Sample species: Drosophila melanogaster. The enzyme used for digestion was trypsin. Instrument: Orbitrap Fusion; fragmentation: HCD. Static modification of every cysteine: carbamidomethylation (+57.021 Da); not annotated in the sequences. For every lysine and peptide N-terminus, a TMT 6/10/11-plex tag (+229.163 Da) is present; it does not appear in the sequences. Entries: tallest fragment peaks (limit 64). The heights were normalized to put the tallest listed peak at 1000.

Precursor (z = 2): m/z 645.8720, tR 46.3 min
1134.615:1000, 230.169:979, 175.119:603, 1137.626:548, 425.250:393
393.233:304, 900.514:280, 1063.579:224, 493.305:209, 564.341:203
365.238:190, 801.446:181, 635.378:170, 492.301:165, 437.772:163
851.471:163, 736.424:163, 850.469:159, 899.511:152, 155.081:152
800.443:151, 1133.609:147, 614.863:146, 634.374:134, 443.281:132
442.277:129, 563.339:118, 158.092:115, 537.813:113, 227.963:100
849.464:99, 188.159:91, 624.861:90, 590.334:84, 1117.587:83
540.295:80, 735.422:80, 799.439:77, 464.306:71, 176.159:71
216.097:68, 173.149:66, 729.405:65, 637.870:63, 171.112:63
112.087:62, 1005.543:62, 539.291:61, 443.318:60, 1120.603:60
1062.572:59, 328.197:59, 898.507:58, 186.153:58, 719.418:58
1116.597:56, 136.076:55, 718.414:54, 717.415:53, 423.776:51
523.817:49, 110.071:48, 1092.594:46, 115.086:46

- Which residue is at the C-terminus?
  R (arginine).

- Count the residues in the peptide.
  Its length is 10 residues.

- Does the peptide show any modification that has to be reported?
  None to report.

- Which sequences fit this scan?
    YVAATNPGIR, probability 99%

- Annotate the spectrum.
  immonium R-NH3 at 112.09, immonium Y at 136.08, y1-NH3 at 158.09, y1 at 175.12, intact tag at 230.17, y3-NH3 at 328.20, a1 at 365.24, b1 at 393.23, y4-NH3 at 425.25, y4 at 442.28, a2 at 464.31, b2 at 492.30, y5-NH3 at 539.29, b3 at 563.34, b4 at 634.37, b5-H2O at 717.42, b5 at 735.42, y8 at 799.44, b6 at 849.46, y9 at 898.51

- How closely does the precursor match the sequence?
  Calc. m/z 645.8720, error 0.0 ppm.

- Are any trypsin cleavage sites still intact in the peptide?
  Missed sites: 0.